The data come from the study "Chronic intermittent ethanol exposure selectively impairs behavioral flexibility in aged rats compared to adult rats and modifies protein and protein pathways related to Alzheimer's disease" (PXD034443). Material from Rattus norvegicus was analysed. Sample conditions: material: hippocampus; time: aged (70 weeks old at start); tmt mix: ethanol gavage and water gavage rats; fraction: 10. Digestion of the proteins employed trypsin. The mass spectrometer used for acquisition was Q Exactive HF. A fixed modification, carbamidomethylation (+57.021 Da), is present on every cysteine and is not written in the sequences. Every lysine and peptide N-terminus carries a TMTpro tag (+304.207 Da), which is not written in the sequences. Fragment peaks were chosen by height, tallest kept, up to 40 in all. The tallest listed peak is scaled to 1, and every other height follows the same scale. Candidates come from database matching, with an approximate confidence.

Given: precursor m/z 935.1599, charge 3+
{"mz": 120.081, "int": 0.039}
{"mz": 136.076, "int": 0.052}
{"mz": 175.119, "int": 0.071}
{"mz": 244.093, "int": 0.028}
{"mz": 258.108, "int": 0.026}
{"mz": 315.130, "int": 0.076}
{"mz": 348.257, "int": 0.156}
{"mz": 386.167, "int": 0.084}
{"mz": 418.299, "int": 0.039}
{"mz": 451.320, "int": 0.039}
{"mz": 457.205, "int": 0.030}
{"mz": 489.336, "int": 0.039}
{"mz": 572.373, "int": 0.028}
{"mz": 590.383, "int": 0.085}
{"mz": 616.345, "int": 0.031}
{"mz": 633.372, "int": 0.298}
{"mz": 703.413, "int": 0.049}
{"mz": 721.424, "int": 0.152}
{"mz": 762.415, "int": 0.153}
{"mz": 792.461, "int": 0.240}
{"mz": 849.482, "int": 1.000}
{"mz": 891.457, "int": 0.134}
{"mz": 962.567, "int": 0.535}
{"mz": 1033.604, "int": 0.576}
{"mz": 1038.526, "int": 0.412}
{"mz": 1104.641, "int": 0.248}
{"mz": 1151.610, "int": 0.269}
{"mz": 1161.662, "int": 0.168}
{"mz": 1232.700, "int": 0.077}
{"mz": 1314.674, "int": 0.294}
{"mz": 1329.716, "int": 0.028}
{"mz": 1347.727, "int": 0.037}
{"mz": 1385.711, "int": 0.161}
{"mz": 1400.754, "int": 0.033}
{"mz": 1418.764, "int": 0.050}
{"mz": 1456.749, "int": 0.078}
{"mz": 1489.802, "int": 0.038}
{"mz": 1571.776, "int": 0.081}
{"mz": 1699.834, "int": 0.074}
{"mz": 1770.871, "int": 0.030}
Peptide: LATMAGLAAGADAAYIFEEPFTIR
Reliability: confident, 99%
PTMs: only the fixed ones
Mass error: -0.3 ppm
Bond coverage: 20 of 23
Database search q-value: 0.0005
Protein: ATP-dependent 6-phosphofructokinase, muscle type (Pfkm, P47858)
Protein positions: 580-603
Protein's organism: Rattus norvegicus
Cleavage: one end was not made by the enzyme
Order not shown by the fragments: P20-I23
Annotated peaks: y1 = 175.119; y5 = 633.372; y6 = 762.415; y7 = 891.457; y8 = 1038.526; y9 = 1151.610; y10 = 1314.674; y11 = 1385.711; y12 = 1456.749; y13 = 1571.776; y15 = 1699.834; y16 = 1770.871; b1 = 418.299; b2 = 489.336; b3 = 590.383; b4 = 721.424; b5 = 792.461; b6 = 849.482; b7 = 962.567; b8 = 1033.604; b9 = 1104.641; b10 = 1161.662; b11 = 1232.700; b12 = 1347.727; b13 = 1418.764; b14 = 1489.802; y5-NH3 = 616.345; b3-H2O = 572.373; b4-H2O = 703.413; b12-H2O = 1329.716; b13-H2O = 1400.754; int. GAD = 244.093; int. ADA = 258.108; int. AGAD = 315.130; imm. F = 120.081; imm. Y = 136.076